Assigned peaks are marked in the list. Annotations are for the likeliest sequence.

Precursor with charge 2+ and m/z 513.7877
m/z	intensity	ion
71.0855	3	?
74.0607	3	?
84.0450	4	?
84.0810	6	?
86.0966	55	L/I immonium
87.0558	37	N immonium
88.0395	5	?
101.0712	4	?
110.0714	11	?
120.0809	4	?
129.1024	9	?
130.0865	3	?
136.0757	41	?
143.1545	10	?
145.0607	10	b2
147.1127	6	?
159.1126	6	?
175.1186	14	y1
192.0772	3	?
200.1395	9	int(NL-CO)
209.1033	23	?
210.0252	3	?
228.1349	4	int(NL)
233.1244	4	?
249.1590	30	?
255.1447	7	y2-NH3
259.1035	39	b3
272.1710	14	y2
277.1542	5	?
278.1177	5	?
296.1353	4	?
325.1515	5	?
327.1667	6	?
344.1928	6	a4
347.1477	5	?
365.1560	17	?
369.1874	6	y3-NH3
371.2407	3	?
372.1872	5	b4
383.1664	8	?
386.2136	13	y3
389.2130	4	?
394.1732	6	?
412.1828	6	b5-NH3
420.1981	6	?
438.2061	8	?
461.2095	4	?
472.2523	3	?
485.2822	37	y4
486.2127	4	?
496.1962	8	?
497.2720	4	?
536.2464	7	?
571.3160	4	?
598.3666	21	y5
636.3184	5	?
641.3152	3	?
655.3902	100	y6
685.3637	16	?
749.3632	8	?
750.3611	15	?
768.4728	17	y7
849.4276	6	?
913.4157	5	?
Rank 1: SGNLGLVNPR
Match probability: 0.99
Not ruled out: n/a
PTMs: none; Chemical formula: C43H75N15O14; Calculated mass: 1025.5618 Da; Explained intensity: 53%; Cleavages seen: 8 of 9; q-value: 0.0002; Protein: Cupin type-2 domain-containing protein (SMACR_03348, A0A8S8ZK08); Location: 80-89; Organism: Sordaria macrospora; Observed mass: 1025.561 Da; Peptide ends: one end was not made by the enzyme; Order taken from the database: S1-G2

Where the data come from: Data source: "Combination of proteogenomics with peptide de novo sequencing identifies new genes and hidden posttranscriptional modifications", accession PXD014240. The analysed material came from Sordaria macrospora. Peptides were generated by digestion with trypsin.